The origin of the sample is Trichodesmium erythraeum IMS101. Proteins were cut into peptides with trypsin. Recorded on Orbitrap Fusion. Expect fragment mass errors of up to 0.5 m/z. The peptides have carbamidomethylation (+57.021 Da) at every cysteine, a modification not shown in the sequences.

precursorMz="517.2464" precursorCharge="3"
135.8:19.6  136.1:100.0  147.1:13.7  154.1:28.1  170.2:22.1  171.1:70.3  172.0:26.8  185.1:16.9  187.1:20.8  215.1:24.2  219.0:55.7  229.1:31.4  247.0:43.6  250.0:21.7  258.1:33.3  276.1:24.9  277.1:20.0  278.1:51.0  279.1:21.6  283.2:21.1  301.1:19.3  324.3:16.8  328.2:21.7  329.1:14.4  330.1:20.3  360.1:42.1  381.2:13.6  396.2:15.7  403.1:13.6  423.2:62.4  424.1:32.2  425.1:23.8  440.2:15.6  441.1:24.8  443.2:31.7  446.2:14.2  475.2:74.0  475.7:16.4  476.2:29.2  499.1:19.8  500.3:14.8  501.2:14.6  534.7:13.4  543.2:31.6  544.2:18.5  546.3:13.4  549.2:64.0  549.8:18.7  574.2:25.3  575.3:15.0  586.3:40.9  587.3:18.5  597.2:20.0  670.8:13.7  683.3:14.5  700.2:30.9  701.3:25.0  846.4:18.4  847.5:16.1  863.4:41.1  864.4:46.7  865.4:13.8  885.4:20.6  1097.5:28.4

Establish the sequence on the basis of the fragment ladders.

Precursor m/z 517.2464 at 3+ works out to 1548.717 Da neutral mass.

y series, reading in from the C-terminus, initial value water plus a proton (19.018):
y1 147.1: +128.1 = K/Q
y2 276.1: +129.0 = E
y3 423.2: +147.1 = F
y4 586.3: +163.1 = Y
y5 700.2: +113.9 = N
y6 863.4: +163.2 = Y
From: last y ion; to: whole peptide (MH+); difference: 686.3 = an unassigned stretch

b ladder as read from the N-terminus, with a proton (1.007) as the base:
b2 247.0: +246.0 = a gap that may be D + M, or F + V, or M(+15.99) + V (this step gives no order)
b3 360.1: +113.1 = L/I
b4 475.2: +115.1 = D
b5 574.2: +99.0 = V

Joining the ladders at b 574.2 and y 863.4: 113.1 = L/I

From these steps alone: <246.0>LDVLYNYFE(K/Q). Read L as L or I.

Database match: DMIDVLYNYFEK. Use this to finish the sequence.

- DM: calculated 246.067, observed 246.0
Calculated mass 1548.717 Da; observed 1548.717 Da.

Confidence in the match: confident, 99%
Fragment ions: 147.1 [y1]; 276.1 [y2]; 423.2 [y3]; 586.3 [y4]; 700.2 [y5]; 863.4 [y6]; 247.0 [b2]; 360.1 [b3]; 475.2 [b4]; 574.2 [b5]; 258.1 [y2-H2O]; 683.3 [y5-NH3]; 229.1 [b2-H2O]; 219.0 [a2]; 136.1 [immonium Y]; 587.3 [y4 M+1]